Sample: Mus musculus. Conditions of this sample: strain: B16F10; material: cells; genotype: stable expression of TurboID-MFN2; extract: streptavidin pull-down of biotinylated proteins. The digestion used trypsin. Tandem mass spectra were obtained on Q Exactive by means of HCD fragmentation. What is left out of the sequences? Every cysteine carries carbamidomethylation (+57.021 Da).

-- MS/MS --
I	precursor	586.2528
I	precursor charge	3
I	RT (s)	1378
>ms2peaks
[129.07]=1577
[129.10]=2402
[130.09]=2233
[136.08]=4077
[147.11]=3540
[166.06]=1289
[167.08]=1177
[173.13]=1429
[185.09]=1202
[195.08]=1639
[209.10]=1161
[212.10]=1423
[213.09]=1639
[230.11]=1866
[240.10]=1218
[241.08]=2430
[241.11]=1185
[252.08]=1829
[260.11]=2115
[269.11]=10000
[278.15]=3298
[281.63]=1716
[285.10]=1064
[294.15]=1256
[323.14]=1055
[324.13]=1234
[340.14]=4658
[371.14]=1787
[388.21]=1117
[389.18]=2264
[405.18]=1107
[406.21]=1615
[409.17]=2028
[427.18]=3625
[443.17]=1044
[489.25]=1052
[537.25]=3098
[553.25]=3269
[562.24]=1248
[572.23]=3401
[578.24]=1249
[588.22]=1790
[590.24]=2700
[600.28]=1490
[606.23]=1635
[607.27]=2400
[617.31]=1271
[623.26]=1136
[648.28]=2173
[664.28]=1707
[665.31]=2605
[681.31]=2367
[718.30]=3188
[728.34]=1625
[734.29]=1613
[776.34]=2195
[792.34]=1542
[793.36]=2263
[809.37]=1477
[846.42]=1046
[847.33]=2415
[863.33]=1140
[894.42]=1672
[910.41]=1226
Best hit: MHASYQETQQM(+15.99)QMK 95%
Chemical formula: C71H113N21O25S3
Calculated mass: 1755.7379 Da
Mass error: -0.7 ppm
Share of listed intensity explained: 54%
Bond coverage: 12 of 13
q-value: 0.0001
Observed mass: 1755.737 Da
Order not shown by the fragments: M1-H2
Annotated peaks:
129.10,y1-H2O
130.09,y1-NH3
136.08,imm Y
147.11,y1
209.10,internal-HA
212.10,internal-TQ-H2O
230.11,internal-TQ
241.11,a2
260.11,internal-QM
269.11,b2
278.15,y2
340.14,b3
389.18,y3-NH3
406.21,y3
409.17,b4-H2O
427.18,b4
553.25,y4
562.24,a5
572.23,b5-H2O
590.24,b5
617.31,y5-CH4SO
664.28,y5-NH3
681.31,y5
718.30,b6
792.34,y6-NH3
809.37,y6
910.41,y7